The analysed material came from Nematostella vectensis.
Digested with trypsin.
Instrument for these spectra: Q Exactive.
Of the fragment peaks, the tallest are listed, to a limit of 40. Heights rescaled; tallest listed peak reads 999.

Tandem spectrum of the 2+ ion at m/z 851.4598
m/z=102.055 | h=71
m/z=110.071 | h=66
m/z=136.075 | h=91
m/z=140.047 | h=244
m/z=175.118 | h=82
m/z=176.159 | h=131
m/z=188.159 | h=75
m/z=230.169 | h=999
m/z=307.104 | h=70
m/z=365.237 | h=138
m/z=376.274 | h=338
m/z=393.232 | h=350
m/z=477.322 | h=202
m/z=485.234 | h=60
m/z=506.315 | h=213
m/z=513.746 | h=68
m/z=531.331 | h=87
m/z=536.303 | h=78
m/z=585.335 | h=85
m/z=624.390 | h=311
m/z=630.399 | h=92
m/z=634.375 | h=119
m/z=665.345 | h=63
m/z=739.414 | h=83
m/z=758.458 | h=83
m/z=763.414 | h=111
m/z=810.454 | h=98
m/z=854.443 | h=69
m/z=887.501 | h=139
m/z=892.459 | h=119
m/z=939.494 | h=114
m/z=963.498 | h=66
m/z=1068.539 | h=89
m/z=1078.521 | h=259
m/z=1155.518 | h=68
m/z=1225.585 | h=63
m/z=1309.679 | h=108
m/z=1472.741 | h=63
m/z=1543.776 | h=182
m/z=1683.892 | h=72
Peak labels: imm E = 102.055; imm Y = 136.075; cleaved tag = 230.169; a1 = 365.237; y1 = 376.274; b1 = 393.232; y2 = 477.322; b2 = 506.315; y3 = 624.390; b3 = 634.375; y4 = 739.414; b4 = 763.414; y5 = 810.454; b5 = 892.459; y6 = 939.494; b6 = 963.498; y7 = 1068.539; b7 = 1078.521; b8 = 1225.585; y9 = 1309.679
First choice: (+229.16)-YLQEEADFTK(+229.16) (0.99)
Modified residues: a TMT 6/10/11-plex tag on the N-terminus and a TMT 6/10/11-plex tag on K10
Formula: C72[13C]8H122N14[15N]2O24
Share of listed intensity explained: 68%
Backbone bonds with an ion: 9 of 9
Protein: EF-hand domain-containing protein (NEMVEDRAFT_v1g216927, A7SSV0)
Location: 220-229
Species: Nematostella vectensis
Precursor neutral mass: 1700.905 Da
Order taken from the database: none